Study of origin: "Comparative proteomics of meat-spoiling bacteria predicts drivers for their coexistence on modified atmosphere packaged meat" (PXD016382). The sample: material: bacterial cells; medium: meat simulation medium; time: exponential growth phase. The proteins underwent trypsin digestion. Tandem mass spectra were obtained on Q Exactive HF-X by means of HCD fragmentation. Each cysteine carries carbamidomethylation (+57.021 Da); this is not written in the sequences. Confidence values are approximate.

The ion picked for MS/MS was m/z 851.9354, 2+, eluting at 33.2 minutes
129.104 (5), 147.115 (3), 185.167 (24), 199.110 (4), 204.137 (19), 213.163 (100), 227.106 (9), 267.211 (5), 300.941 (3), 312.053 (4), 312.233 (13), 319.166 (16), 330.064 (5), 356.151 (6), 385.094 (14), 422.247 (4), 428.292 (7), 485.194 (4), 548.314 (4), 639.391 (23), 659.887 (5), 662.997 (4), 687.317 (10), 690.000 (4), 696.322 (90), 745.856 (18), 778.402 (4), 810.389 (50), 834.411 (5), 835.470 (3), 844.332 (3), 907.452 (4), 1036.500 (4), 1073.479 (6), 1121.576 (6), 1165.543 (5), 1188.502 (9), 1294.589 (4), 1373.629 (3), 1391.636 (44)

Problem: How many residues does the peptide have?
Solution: A total of 15 residues.

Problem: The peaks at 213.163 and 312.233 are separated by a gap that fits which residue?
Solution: Gap 99.070: valine (V), residue mass 99.068.

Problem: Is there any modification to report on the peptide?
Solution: Yes. The peptide carries the following: deamidation on N13.

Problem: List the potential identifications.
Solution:
1. VLVPEEEETETKN[+0.9840]GK: 0.99

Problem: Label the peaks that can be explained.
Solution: 213.163 -> b2 | 696.322 -> y12(2+) | 1391.636 -> y12 | 185.167 -> a2 | 204.137 -> y2 | 745.856 -> y13(2+) | 319.166 -> y3 | 312.233 -> b3 | 687.317 -> y12-18(2+) | 227.106 -> int PE | 356.151 -> int PEE | 1165.543 -> y10 | 129.104 -> y1-18 | 907.452 -> y8 | 548.314 -> y5 | 1294.589 -> y11 | 778.402 -> y7 | 199.110 -> int PE-28 | 1036.500 -> y9 | 485.194 -> int PEEE | 147.115 -> y1 | 1373.629 -> y12-18

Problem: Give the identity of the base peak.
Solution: m/z 213.163 corresponds to b2, i.e. the first 2 residues (VL), charge 1+.

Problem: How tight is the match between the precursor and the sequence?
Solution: Calculated m/z 851.9227 implies an error of +14.9 ppm.

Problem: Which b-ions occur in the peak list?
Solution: b2 and b3.